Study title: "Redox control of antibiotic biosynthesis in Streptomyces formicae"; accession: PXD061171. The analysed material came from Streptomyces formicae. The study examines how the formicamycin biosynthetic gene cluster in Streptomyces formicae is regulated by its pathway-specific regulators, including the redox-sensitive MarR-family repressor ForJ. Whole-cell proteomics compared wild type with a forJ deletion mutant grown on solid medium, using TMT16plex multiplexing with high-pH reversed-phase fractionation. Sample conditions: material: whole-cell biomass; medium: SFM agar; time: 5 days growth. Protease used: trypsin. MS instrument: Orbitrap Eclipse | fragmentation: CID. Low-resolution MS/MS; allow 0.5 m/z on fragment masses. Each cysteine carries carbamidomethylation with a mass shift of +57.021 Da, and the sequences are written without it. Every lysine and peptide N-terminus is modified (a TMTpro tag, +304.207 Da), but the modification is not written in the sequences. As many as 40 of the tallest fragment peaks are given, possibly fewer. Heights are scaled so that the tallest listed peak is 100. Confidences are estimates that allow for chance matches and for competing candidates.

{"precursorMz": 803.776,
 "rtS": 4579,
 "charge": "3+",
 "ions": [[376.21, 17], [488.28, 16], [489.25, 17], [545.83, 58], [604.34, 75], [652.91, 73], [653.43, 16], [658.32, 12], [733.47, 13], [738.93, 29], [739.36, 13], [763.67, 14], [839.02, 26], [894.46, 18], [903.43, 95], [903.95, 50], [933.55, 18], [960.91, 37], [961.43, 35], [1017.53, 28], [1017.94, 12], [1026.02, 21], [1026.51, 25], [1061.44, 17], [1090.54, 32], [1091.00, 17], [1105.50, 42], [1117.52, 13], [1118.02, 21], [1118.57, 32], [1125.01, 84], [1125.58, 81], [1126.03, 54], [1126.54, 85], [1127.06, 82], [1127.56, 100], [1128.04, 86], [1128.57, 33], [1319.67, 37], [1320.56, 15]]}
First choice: ALDEAEGDVDKAVEALR
Posterior probability: 99%
Modified residues: only the fixed ones; Chemical formula: C91[13C]14H175N23[15N]4O36; Calculated monoisotopic mass: 2408.3044 Da; Explained intensity: 46%; Backbone bonds with an ion: 12 of 16; From protein: Elongation factor Ts (tsf, A0A291QGI1); Residues: 26-42; Order taken from the database: A5-E6, G7-D8, V9-D10, A12-V13
Assigned peaks:
m/z 488.28: y4
m/z 658.32: y6 +AV
m/z 1090.54: y7 +K
m/z 545.83: y7++
m/z 652.91: y9++ +VD
m/z 738.93: y11++ +GD
m/z 839.02: y13++ +AE
m/z 903.43: y14++ +E
m/z 960.91: y15++ +D
m/z 1017.94: y16++ +L
m/z 376.21: b1 +A
m/z 489.25: b2 +L
m/z 604.34: b3 +D
m/z 733.47: b4 +E
m/z 933.55: b6 +AE
m/z 1105.50: b8 +GD
m/z 1319.67: b10 +VD
m/z 1026.51: b14++
m/z 1061.44: b15++ +A
m/z 1118.57: b16++ +L
m/z 894.46: y14-H2O++
m/z 1320.56: b10 13C